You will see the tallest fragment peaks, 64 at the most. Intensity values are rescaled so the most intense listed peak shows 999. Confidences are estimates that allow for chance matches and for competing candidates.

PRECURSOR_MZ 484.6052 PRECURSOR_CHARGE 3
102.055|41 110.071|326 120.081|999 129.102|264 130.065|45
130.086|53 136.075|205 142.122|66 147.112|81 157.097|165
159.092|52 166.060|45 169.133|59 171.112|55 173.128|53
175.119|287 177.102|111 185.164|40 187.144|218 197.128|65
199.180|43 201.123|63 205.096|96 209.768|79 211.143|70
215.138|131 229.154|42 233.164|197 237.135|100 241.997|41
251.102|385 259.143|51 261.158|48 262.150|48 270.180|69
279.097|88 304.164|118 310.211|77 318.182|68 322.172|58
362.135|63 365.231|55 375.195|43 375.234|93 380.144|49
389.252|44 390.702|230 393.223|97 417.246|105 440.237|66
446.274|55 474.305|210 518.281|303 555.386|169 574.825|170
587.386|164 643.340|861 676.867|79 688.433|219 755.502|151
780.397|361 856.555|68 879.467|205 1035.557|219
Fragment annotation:
175.119  y1
643.340  y5
322.172  y5 2+
780.397  y6
390.702  y6 2+
879.467  y7
440.237  y7 2+
676.867  y12 2+
157.097  b2
304.164  b3
417.246  b4
1035.557  b10
518.281  b10 2+
574.825  b11 2+
129.102  a2
389.252  a4
171.112  internal-IG
177.102  internal-GF-CO
205.096  internal-GF
233.164  internal-FI-CO
237.135  internal-VH
261.158  internal-FI
270.180  internal-IGV
318.182  internal-GFI
393.223  internal-GVVH
102.055  immonium E
110.071  immonium H
120.081  immonium F
What it could be:
#1 VGFIGVVHPELER - 99%
Elemental formula: C67H106N18O18 | Error: +0.4 ppm | Explained intensity: 63% | Stretches of unproven order: G5-V6, P9-E10
Probably mixed in: DYTLVLSR (2+, m/z 483.77): y2 262.150, b2 279.097, y3 375.234, b3 380.144, y4 474.305, y5 587.386, y6 688.433

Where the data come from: The enzyme used for digestion was trypsin. The peptides were measured on Q Exactive HF.